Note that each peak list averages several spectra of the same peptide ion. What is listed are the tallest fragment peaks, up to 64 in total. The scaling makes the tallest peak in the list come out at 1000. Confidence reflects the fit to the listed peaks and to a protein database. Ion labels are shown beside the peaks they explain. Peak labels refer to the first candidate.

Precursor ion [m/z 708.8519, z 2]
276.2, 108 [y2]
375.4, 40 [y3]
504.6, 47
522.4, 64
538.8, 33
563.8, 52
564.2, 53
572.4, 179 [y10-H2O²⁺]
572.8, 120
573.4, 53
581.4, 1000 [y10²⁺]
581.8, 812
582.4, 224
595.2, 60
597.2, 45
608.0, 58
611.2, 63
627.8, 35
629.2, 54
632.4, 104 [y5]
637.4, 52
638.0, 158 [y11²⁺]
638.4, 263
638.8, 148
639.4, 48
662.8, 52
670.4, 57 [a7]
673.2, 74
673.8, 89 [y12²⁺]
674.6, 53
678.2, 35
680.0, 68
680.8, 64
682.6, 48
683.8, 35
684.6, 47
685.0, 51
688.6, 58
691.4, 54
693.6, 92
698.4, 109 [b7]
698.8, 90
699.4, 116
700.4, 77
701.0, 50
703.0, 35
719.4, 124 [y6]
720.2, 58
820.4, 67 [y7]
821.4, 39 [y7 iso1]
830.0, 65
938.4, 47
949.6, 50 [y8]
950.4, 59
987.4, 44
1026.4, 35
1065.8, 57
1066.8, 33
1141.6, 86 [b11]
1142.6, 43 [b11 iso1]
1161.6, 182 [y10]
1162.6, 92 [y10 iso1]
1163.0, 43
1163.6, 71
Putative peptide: AALPDETSEQVTR (prob. 99%)
Chemical formula: C58H97N17O24
Monoisotopic mass: 1415.6892 Da
Residues whose order the peaks leave open: P4-D5, E9-Q10, T12-R13

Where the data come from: This one is from Danio rerio. Fragmentation method: CID. Fragment masses are of low resolution, good to about 0.5 m/z.